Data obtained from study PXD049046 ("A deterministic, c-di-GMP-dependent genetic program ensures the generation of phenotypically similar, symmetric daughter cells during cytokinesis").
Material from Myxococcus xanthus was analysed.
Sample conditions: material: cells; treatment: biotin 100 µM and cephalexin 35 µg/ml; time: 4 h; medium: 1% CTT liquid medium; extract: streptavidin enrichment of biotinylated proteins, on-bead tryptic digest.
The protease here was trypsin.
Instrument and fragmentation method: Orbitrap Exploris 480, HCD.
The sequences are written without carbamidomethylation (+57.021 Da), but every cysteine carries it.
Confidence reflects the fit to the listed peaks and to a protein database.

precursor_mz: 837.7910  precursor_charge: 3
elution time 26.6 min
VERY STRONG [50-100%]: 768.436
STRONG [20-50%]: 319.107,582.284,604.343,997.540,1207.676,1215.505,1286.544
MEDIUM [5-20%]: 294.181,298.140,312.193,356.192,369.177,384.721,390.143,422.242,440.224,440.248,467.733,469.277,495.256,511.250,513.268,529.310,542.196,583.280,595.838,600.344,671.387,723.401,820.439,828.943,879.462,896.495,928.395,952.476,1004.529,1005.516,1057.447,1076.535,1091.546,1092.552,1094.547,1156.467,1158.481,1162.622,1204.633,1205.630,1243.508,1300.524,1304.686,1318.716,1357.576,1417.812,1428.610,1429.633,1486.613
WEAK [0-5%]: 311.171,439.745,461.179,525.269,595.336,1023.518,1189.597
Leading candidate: AAPAEAAPVTGSAPIPLTQPAAPSGLR (prob. 99%)
Modifications: none | Calculated monoisotopic mass: 2510.3493 Da | Error: +0.7 ppm | Backbone bonds with an ion: 13 of 26 | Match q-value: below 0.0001 | Organism: Myxococcus xanthus | Residues the ladder does not order: A1-A4, E5-A6, P8-T10, G11-S12, P14-I15, P16-L17, P23-R27
Marked peaks: 294.181 is int PLT-H2O, 298.140 is int PAE, 311.171 is b4, 312.193 is int PLT, 369.177 is int APAE, 384.721 is y8++, 439.745 is y9-H2O++, 440.248 is int PLTQ, 511.250 is b6, 513.268 is int PVTGSA, 529.310 is y5, 582.284 is b7, 595.336 is y12-H2O++, 595.838 is y12-NH3++, 600.344 is y6, 604.343 is y12++, 671.387 is y7, 768.436 is y8, 879.462 is b10, 896.495 is y9, 997.540 is y10, 1023.518 is b12, 1076.535 is b13-H2O, 1094.547 is b13, 1207.676 is y12, 1304.686 is b15, 1417.812 is y14
Probable second peptide in the scan: VGAQIISTADEVWKR (2+, m/z 836.95): 356.192 is b4, 469.277 is b5, 1091.546 is y9, 1204.633 is y10